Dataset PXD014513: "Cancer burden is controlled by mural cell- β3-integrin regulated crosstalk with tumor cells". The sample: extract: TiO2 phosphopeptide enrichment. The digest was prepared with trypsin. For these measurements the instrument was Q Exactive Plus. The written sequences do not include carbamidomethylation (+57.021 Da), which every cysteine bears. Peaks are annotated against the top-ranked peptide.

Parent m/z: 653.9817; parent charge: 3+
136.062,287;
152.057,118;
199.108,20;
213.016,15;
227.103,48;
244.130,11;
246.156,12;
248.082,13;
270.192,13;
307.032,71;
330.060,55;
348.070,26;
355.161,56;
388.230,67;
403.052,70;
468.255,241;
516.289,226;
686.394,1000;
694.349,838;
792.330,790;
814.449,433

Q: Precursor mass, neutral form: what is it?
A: Using (m/z − 1.00728) × 3, the mass is 1958.923 Da.

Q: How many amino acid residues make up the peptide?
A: Peptide length = 17 residues.

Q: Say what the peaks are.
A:
246.156: y2
388.230: y4
516.289: y5
686.394: y7
814.449: y8
270.192: b2
792.330: b6
468.255: b4-98
694.349: b6-98
199.108: int(PE-28)
227.103: int(PE)
355.161: int(PEQ)

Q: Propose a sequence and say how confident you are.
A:
  RLES[Phospho]PEPEQQGLQAAAR (99%)

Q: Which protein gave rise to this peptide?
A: Protein PIMREG (Pimreg, Q8BFY7), residues 69 to 85.

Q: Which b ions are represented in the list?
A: b2 and b6.